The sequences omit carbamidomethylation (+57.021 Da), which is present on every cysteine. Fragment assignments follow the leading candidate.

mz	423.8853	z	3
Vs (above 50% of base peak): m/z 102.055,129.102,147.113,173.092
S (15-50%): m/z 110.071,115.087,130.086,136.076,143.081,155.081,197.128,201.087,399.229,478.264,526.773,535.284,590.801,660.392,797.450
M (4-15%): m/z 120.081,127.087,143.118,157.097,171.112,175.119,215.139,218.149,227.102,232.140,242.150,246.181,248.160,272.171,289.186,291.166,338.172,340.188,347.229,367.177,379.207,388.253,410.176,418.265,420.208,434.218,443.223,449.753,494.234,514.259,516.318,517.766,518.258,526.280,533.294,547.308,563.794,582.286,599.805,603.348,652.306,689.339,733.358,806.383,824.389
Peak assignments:
ion	m/z
a2+	173.09
y1+	147.11
y1-H2O+	129.10
immonium E	102.06
y1-NH3+	130.09
b2+	201.09
y10++	535.28
y7++	399.23
immonium H	110.07
y6+	660.39
y9++	478.26
y10-NH3++	526.77
y11-H2O++	590.80
y7+	797.45
y5+	547.31
y2+	246.18
y11++	599.81
y8++	449.75
y4+	418.27
y10-H2O++	526.28
int(NGTH)	410.18
y3+	347.23
Potential peptides:
  AENGTHLEATVK: 0.99
Molecular formula: C53H88N16O20
Calculated monoisotopic mass: 1268.6361 Da
Matched intensity: 62%
Bond coverage: 11 of 11

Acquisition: Origin (species): Marchantia polymorpha. Recorded for this sample: run type: fraction series; material: thallus with rhizoids; pooled conditions: Tak-1, Tak-2, Mpfer-1, Mpmri-1; extract: strong cation exchange fractionation; fraction: SCX fraction 7. The enzyme used for digestion was trypsin. Fragment spectra were generated by HCD and measured on Q Exactive Plus.